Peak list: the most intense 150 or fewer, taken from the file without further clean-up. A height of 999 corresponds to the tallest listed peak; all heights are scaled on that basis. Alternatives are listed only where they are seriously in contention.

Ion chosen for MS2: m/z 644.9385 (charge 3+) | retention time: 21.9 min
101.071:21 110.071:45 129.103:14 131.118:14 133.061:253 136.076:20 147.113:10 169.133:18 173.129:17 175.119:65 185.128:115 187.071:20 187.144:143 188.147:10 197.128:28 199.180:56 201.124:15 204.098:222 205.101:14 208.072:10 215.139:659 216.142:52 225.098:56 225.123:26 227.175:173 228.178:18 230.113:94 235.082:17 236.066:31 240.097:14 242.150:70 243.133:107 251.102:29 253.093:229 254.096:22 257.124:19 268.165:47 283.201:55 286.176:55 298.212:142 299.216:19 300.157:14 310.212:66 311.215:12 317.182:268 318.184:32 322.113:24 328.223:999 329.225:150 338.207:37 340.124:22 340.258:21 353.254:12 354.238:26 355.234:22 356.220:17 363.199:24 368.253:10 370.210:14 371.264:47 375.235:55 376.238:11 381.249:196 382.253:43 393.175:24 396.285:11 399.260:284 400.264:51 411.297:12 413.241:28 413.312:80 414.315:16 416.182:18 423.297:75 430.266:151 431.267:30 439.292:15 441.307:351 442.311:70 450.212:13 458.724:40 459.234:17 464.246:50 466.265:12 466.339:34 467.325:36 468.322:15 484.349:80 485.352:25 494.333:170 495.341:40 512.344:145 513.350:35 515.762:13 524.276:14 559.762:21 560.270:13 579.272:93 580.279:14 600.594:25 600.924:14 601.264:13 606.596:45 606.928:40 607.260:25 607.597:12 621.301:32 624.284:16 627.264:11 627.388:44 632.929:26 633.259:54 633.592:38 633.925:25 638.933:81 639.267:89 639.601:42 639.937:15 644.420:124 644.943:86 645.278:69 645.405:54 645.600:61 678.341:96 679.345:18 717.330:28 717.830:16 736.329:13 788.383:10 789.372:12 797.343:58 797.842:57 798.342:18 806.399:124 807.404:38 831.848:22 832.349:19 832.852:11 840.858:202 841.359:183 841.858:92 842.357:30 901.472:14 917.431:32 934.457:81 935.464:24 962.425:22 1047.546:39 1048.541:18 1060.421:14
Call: DHSC[Carbamidomethyl]WERPEDMDTVR
Certainty: good
Could also be: none found
Modified residues: carbamidomethylation on C4
Monoisotopic mass: 1931.7890 Da
Precursor error: +2.4 ppm
Intensity explained: 18%
Bonds covered: 11 of 14
Precursor neutral mass: 1931.794 Da
Residues whose order the peaks leave open: P8-E9, M11-D12, T13-V14
What each peak is: y1 at 175.119, y3 at 375.235, y5 at 621.301, y6 at 736.329, y8 at 962.425, y9++ at 559.762, y10++ at 624.284, y11++ at 717.330, y12++ at 797.343, y13++ at 840.858, y14+++ at 606.596, b2 at 253.093, b3 at 340.124, y13-H2O++ at 831.848, b2-H2O at 235.082, b3-H2O at 322.113, a2 at 225.098, parent-H2O+++ at 638.933, imm H at 110.071, b2 M+1 at 254.096, y3 M+1 at 376.238, y14+++ M+1 at 606.928, y14+++ M+2 at 607.260, y14+++ M+3 at 607.597, parent-H2O+++ M+1 at 639.267, parent-H2O+++ M+2 at 639.601, parent-H2O+++ M+3 at 639.937, y11++ M+1 at 717.830, y12++ M+1 at 797.842, y12++ M+2 at 798.342, y13-H2O++ M+1 at 832.349, y13-H2O++ M+2 at 832.852, y13++ M+1 at 841.359, y13++ M+2 at 841.858, y13++ M+3 at 842.357

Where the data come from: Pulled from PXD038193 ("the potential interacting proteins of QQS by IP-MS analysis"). The sample originates from Arabidopsis thaliana. Recorded for this sample: material: anthers; time: flower stage 12-15; genotype: QQS overexpression (35S:QQS-GFP); extract: anti-GFP immunoprecipitation. Enzymatic digestion was performed using trypsin. Data were collected with HCD fragmentation on LTQ.